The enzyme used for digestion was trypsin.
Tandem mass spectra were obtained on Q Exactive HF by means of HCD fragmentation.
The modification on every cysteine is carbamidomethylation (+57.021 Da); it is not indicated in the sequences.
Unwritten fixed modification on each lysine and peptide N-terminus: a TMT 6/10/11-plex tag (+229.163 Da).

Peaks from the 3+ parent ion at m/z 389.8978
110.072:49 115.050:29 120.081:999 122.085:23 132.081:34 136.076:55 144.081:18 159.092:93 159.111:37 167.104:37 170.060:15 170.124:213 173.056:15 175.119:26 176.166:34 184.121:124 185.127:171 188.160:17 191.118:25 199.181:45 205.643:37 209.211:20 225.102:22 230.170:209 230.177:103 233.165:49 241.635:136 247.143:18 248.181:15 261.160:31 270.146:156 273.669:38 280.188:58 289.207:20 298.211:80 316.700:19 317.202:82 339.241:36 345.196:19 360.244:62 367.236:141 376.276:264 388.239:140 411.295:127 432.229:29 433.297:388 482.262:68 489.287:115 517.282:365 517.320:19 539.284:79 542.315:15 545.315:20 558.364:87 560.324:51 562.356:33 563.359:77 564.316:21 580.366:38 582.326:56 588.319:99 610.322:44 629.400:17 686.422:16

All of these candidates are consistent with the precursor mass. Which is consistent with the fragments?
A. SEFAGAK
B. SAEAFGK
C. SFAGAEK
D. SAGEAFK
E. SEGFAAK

Candidate B. A count of matched b and y ions gives 2 for A, 7 for B, 2 for C, 3 for D and 2 for E.

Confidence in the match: very high, 98%
Peak assignments: imm F at 120.081 | y2 at 433.297 | b3 at 517.282 | y1 at 376.276 | tag ion at 230.170 | b2 at 388.239 | a3 at 489.287 | b4 at 588.319 | b1 at 317.202 | a2 at 360.244 | a4 at 560.324 | y3 at 580.366 | y3-H2O at 562.356 | a1 at 289.207